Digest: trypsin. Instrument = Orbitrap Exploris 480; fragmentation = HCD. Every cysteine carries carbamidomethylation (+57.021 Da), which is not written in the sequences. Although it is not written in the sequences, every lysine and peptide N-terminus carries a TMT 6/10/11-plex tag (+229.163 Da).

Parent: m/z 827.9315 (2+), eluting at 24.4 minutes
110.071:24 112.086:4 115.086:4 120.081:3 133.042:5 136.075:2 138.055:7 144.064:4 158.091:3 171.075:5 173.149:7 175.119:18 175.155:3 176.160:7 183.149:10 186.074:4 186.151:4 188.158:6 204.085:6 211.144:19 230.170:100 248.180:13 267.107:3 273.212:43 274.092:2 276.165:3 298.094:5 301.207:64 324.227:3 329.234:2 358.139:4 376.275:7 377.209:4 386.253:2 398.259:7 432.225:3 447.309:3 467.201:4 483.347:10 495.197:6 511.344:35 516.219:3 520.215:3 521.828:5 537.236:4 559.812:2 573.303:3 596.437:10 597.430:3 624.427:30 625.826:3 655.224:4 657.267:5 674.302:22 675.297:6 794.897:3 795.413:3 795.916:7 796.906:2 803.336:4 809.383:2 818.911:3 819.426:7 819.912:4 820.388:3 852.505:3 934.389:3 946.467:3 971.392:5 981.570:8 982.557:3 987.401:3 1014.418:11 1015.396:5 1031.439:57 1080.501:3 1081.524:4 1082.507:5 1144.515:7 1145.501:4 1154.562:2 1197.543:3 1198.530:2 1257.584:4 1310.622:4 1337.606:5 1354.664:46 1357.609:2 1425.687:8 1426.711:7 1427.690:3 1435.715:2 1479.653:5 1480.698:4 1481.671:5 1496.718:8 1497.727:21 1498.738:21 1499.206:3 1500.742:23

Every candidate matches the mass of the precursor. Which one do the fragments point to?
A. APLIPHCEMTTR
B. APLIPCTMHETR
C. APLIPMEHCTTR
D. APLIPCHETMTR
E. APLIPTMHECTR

Choose C, APLIPMEHCTTR.

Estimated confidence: confident, 99%
Fragment ions:
110.071,Imm-H
112.086,Imm-R-NH3
133.042,Imm-C(cam)
158.091,y1-NH3+
175.119,y1+
183.149,int(PL-CO)
211.144,int(PL)
230.170,intact tag
267.107,int(EH)
273.212,a1+
276.165,y2+
298.094,int(HC)
301.207,b1+
324.227,int(PLI)
358.139,int(PME)
377.209,y3+
398.259,b2+
483.347,a3+
495.197,int(PMEH)
511.344,b3+
516.219,y8++
520.215,y4-NH3+
537.236,y4+
559.812,b8++
624.427,b4+
657.267,y5-NH3+
674.302,y5+
803.336,y6+
819.426,precursor-NH3++
852.505,b6+
934.389,y7+
981.570,b7+
1014.418,y8-NH3+
1031.439,y8+
1144.515,y9+
1257.584,y10+
1354.664,y11+